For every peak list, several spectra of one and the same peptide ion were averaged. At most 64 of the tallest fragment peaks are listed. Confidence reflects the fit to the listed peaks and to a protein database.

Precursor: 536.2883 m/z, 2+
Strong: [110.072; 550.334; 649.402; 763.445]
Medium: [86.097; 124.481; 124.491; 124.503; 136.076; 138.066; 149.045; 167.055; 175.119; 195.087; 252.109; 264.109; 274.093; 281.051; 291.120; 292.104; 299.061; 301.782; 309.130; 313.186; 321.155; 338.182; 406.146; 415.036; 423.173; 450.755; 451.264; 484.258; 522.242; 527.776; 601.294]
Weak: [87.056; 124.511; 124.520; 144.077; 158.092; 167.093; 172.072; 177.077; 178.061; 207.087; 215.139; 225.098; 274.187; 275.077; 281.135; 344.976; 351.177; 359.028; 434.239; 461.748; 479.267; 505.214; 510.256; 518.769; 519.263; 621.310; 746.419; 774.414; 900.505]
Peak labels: y1 175.119, y2 338.182, y3 451.264, y4 550.334, y5 649.402, y6 763.445, y7 900.505, y7²⁺ 450.755, y8²⁺ 479.267, b2 172.072, b3 309.130, b4 423.173, b5 522.242, b6 621.310, y1-NH3 158.092, y2-NH3 321.155, y3-NH3 434.239, y6-NH3 746.419, b3-H2O 291.120, b3-NH3 292.104, b4-NH3 406.146, b5-NH3 505.214, a1 87.056, a2 144.077, a3 281.135, parent-NH3²⁺ 527.776, int GH-CO 167.093, int GH 195.087, int HN 252.109, int NVV 313.186, int HNV 351.177, imm. L/I 86.097, imm. H 110.072, imm. Y 136.076
Candidate peptides: {"NGHNVVIYR": 0.99}
Molecular formula: C47H74N16O13
Share of listed intensity explained: 75%
Protein match: Bifunctional protein TrpGD (trpGD, P00904)
Position in protein: 24-32

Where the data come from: The sample was prepared from Escherichia coli. Fragmented by HCD.